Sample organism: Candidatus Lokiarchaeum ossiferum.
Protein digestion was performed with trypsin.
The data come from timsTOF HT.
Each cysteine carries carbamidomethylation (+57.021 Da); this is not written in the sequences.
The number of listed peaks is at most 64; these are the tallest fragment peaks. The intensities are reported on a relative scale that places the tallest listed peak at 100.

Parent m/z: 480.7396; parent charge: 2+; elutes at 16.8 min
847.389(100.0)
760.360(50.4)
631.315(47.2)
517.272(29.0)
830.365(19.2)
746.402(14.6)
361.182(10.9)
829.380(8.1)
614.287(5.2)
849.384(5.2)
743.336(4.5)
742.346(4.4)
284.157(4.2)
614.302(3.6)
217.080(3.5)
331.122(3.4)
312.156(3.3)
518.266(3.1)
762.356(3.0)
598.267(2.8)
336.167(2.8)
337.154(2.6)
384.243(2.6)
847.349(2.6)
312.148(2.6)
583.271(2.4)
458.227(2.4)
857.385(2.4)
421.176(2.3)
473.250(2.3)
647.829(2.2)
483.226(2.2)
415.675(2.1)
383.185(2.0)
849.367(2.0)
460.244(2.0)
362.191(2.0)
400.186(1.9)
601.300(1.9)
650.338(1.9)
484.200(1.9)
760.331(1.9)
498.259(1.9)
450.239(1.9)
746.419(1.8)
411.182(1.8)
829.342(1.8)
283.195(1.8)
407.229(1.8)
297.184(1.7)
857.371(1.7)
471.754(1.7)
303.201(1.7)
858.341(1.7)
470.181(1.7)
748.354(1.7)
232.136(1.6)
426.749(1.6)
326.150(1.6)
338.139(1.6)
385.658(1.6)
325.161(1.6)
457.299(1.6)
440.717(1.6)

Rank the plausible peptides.
  ISENGVEGR	confident, 99%

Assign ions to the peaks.
217.080 = int(SE), 312.156 = b(3)-H2O, 331.122 = int(SEN), 361.182 = y(3), 484.200 = b(5)-NH3, 517.272 = y(5), 583.271 = b(6)-NH3, 614.287 = y(6)-NH3, 631.315 = y(6), 742.346 = y(7)-H2O, 743.336 = y(7)-NH3, 760.360 = y(7), 829.380 = y(8)-H2O, 830.365 = y(8)-NH3, 847.389 = y(8)

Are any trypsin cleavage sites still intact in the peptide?
Count: 0.

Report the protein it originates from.
Lsm C-terminal domain-containing protein (NEF87_002180, A0ABY6HQV7), residues 116 to 124.

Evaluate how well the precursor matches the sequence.
Theoretical m/z 480.7409; mass error -2.7 ppm.